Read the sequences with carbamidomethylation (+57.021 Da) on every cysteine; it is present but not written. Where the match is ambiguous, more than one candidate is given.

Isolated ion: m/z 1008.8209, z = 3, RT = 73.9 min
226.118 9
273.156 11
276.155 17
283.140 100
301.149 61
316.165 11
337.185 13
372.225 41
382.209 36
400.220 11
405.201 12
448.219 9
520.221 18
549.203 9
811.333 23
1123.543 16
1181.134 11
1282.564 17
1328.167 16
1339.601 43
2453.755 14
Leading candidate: VGGSVFTTAIQICTHLGCIPTYQDEEK
Estimated probability: 90%
Mods: only the fixed ones
Chemical formula: C131H206N34O44S2
Monoisotopic mass: 3023.4369 Da
Cleavages seen: 8 of 26
From protein: Ubiquinol-cytochrome c reductase iron-sulfur subunit (BIZ48_02200, A0A0L0PLF0)
Residues: 86-112
Taxon: Helicobacter pylori
Precursor neutral mass: 3023.441 Da
Stretches of unproven order: V1-S4, F6-L16, C18-T21, Y22-Q23, E26-K27
Fragment matches: 283.140 (b4-H2O), 301.149 (b4), 1339.601 (y11), 372.225 (a5), 382.209 (b5-H2O), 811.333 (y6), 520.221 (y4), 276.155 (y2), 1282.564 (y10), 405.201 (y3), 400.220 (b5), 273.156 (a4)

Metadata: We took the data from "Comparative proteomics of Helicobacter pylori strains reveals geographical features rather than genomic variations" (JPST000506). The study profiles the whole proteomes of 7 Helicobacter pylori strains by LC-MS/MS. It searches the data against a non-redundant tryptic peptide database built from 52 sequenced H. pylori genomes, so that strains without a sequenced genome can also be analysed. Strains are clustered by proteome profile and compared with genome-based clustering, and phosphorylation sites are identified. Experimental condition: organism: Helicobacter pylori. The proteins were cleaved with trypsin.